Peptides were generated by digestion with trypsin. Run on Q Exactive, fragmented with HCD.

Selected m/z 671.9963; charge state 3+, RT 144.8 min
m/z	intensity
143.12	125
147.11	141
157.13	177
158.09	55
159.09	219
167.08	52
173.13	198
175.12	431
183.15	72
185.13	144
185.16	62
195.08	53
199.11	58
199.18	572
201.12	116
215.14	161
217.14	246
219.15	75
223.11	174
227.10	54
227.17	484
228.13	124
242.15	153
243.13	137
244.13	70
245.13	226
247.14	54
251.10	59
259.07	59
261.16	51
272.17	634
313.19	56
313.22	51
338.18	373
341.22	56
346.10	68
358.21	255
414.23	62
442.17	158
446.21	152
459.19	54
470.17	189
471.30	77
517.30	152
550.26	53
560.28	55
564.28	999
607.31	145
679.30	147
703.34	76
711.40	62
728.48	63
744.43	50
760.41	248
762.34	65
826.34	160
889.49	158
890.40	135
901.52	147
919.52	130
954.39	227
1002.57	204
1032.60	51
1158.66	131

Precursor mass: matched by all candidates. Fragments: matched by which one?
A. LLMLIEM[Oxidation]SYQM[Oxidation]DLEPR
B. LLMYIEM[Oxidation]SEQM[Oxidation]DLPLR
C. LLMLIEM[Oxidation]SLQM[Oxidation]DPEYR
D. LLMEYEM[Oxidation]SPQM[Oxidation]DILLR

C fits best. Series b and y, matched ions: 5 for A, 4 for B, 9 for C and 3 for D.

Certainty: 0.99
Ions assigned: 564.28 y4, 199.18 a2, 227.17 b2, 175.12 y1, 338.18 y2, 358.21 b3, 954.39 y7, 826.34 y6, 679.30 y5, 471.30 b4, 762.34 y6-CH4SO, 158.09 y1-NH3